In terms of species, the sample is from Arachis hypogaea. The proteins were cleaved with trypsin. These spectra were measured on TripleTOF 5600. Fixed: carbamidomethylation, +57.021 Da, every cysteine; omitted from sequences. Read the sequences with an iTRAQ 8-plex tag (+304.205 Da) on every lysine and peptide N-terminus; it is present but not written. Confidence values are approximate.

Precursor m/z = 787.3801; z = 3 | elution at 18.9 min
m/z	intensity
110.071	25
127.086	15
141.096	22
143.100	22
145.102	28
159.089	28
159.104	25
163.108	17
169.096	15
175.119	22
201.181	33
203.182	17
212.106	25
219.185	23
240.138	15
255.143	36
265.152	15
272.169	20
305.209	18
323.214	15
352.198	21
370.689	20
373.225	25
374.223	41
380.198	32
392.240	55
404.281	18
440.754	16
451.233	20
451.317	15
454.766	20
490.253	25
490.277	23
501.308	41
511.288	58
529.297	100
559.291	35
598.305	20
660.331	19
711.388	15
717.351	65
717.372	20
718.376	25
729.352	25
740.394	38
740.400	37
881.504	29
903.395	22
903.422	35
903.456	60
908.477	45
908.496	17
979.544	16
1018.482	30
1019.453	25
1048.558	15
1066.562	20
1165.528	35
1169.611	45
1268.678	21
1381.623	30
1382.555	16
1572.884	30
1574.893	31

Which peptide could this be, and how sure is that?
1. SHPGGPAASEFDWGTGETPR | almost certain, 99%

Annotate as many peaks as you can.
mz,ion
110.071,Imm-H
159.089,Imm-W
169.096,int(PA)
175.119,y1
255.143,y2-NH3
265.152,b2++
272.169,y2
373.225,y3
392.240,b1
451.233,int(PGGPAA)
501.308,a2
511.288,b2-H2O
529.297,b2
559.291,y5
598.305,b10++
660.331,y6
717.351,y7
729.352,b12++
740.400,b5
903.422,y8
908.496,b7
979.544,b8
1048.558,b9-H2O
1066.562,b9
1165.528,y10
1381.623,y12